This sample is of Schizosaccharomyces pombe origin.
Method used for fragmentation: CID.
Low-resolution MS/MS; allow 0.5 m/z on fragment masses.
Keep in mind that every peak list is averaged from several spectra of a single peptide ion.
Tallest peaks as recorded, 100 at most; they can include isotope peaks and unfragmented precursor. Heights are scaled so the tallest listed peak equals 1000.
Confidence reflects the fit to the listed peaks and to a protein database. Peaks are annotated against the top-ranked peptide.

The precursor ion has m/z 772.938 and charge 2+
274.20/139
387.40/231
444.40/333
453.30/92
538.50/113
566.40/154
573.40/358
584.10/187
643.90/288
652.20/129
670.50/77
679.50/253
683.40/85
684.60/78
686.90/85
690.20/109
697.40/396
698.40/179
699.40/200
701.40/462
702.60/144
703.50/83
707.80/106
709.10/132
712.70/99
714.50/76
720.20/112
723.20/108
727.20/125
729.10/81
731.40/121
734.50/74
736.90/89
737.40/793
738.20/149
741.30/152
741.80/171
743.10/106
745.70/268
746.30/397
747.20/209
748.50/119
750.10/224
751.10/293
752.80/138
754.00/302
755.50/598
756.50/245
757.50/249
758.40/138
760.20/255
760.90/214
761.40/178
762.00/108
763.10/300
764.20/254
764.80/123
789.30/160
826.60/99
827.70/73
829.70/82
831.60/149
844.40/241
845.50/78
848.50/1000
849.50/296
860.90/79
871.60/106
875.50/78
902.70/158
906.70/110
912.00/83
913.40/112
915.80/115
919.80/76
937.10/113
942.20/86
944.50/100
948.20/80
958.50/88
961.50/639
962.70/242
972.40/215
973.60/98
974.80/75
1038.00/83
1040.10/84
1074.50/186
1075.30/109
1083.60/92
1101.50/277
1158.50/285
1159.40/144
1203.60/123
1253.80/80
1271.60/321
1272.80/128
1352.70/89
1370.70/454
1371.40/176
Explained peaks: 274.20 [y2 +VR] | 387.40 [y3 +L] | 444.40 [y4 +G] | 573.40 [y5 +E] | 701.40 [y6 +Q] | 848.50 [y7 +F] | 961.50 [y8 +L] | 1074.50 [y9 +I] | 1203.60 [y10 +E] | 697.40 [b6] | 844.40 [b7 +F] | 972.40 [b8 +Q] | 1101.50 [b9 +E] | 1158.50 [b10 +G] | 1271.60 [b11 +L] | 1370.70 [b12 +V] | 683.40 [y6-H2O] | 453.30 [b4-H2O] | 566.40 [b5-H2O] | 1083.60 [b9-H2O] | 1253.80 [b11-H2O] | 1352.70 [b12-H2O] | 944.50 [y8-NH3 or a8] | 698.40 [b6 M+1] | 702.60 [y6 M+1] | 845.50 [b7 M+1] | 849.50 [y7 M+1] | 973.60 [b8 M+1] | 1075.30 [y9 M+1] | 1159.40 [b10 M+1]
Call: ELVEILFQEGLVR (prob. 0.99)
Mods: none; Formula: C71H117N17O21; Explained intensity: 39%; Bond coverage: 10 of 12; Organism: Schizosaccharomyces pombe